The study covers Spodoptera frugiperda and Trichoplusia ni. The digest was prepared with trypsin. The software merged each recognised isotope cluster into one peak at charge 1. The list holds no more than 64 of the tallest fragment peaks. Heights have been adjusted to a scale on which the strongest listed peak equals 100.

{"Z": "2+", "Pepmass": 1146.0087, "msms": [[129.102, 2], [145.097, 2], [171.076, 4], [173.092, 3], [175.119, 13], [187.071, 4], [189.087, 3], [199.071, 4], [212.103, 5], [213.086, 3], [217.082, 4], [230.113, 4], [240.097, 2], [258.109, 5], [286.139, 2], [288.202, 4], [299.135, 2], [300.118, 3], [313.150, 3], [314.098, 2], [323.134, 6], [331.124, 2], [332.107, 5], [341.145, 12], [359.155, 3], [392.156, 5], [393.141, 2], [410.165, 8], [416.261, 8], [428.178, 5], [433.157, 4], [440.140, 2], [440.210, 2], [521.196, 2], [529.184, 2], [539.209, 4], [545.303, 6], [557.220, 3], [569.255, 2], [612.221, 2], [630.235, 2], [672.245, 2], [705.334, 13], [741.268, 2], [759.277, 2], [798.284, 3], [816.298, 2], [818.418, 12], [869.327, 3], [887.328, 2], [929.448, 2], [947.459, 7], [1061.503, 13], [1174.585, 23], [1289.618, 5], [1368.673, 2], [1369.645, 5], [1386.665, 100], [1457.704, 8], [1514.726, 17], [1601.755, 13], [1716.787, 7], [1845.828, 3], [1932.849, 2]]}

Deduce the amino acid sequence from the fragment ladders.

The precursor at m/z 1146.0087, charge 2+, has a neutral mass of 2290.003 Da.

y series | from C-terminus | start H2O + H+ (19.018):
y1 175.119: +156.101 = R
y2 288.202: +113.083 = L/I
y3 416.261: +128.059 = Q
y4 545.303: +129.042 = E
y5 705.334: +160.031 = C(+57.02)
y6 818.418: +113.084 = L/I
y7 947.459: +129.041 = E
y8 1061.503: +114.044 = N
y9 1174.585: +113.082 = L/I
y10 1289.618: +115.033 = D
y11 1386.665: +97.047 = P
y12 1457.704: +71.039 = A
y13 1514.726: +57.022 = G
y14 1601.755: +87.029 = S
y15 1716.787: +115.032 = D
y16 1845.828: +129.041 = E
y17 1932.849: +87.021 = S
MH+ - last y ion: 358.16 = a stretch of undetermined residues

b series, N-terminal end first, starting from the mass of a proton (1.007):
b ion 187.071: +186.064 = possibly W, or A + D, or E + G (order not shown)
b ion 258.109: +71.038 = A
b ion 359.155: +101.046 = T

Combined: <186.064>ATSEDSGAPDLNELC[+57.0215]EQLR. These steps give only the mass of each gap. L = Leu or Ile.

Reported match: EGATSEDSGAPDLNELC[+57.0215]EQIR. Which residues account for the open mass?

The gap of 186.064 is EG, calculated 186.064.
Whole peptide: calculated 2290.002 Da, measured 2290.003.

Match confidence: confident
Ions assigned:
145.097 → AT-CO internal
171.076 → TS-H2O internal
173.092 → AT internal
175.119 → y1
187.071 → b2
189.087 → TS internal
199.071 → SE-H2O internal
213.086 → PD internal
217.082 → SE internal
230.113 → a3
240.097 → b3-H2O
258.109 → b3
288.202 → y2
313.150 → SGAP internal
314.098 → SED-H2O internal
331.124 → DSGA internal
332.107 → SED internal
341.145 → b4-H2O
359.155 → b4
416.261 → y3
428.178 → b5-H2O
433.157 → TSED internal
440.210 → PDLN internal
545.303 → y4
557.220 → b6-H2O
569.255 → PDLNE internal
672.245 → b7-H2O
705.334 → y5
759.277 → b8-H2O
816.298 → b9-H2O
818.418 → y6
887.328 → b10-H2O
929.448 → y7-H2O
947.459 → y7
1061.503 → y8
1174.585 → y9
1289.618 → y10
1369.645 → y11-NH3
1386.665 → y11
1457.704 → y12
1514.726 → y13
1601.755 → y14
1716.787 → y15
1845.828 → y16
1932.849 → y17